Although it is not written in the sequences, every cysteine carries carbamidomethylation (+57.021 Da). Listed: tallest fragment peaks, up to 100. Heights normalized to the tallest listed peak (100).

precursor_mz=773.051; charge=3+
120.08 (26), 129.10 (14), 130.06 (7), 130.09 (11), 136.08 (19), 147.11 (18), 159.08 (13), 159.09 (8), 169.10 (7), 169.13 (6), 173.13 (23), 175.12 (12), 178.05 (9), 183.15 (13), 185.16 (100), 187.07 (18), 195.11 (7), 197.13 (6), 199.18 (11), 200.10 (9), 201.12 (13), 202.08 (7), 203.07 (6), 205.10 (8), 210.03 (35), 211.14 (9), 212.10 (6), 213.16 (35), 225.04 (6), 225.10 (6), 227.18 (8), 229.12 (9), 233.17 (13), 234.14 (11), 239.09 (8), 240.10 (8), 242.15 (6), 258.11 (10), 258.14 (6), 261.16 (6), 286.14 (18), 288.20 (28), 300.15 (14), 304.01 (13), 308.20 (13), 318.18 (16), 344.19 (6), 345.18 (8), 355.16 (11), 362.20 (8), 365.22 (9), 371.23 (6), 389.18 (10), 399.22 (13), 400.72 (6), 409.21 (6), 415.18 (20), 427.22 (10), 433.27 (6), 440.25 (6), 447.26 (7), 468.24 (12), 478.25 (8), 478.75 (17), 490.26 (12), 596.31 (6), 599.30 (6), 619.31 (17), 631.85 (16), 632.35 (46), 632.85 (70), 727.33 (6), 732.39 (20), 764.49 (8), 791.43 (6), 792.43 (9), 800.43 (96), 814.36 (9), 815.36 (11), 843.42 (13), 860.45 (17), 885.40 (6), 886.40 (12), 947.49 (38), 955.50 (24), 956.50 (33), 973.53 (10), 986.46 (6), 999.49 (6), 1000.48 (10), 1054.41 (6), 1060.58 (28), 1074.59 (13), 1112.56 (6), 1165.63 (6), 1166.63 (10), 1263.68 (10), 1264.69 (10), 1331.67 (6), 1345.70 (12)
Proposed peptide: DALN[+0.9840]LAQMQEQTLQLEQQSK
Assignment confidence: 0.99
PTMs: deamidation on N4 | Elemental formula: C96H161N27O37S | Theoretical neutral mass: 2316.1267 Da | Bond coverage: 14 of 19 | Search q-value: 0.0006 | Neutral mass: 2316.131 Da
What each peak is: y1-H2O (129.10), y1-NH3 (130.09), y1 (147.11), a2 (159.08), b2 (187.07), y2 (234.14), b3 (300.15), y3-H2O (344.19), y3-NH3 (345.18), y3 (362.20), b4 (415.18), y8-NH3 2+ (478.75), y4 (490.26), b6 (599.30), y5 (619.31), y6 (732.39), y7-NH3 (843.42), y7 (860.45), y8-NH3 (956.50), y8 (973.53), b9 (986.46), y17-H2O 2+ (1000.48), y9 (1074.59), y11 (1331.67)

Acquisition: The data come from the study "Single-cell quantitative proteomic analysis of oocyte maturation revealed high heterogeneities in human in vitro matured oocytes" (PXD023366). Sampled organism(s): Homo sapiens. Experimental condition: material: oocyte (single cell); time: metaphase II; treatment: in vitro maturation. The sample was digested using trypsin. Acquisition: HCD on Q Exactive HF.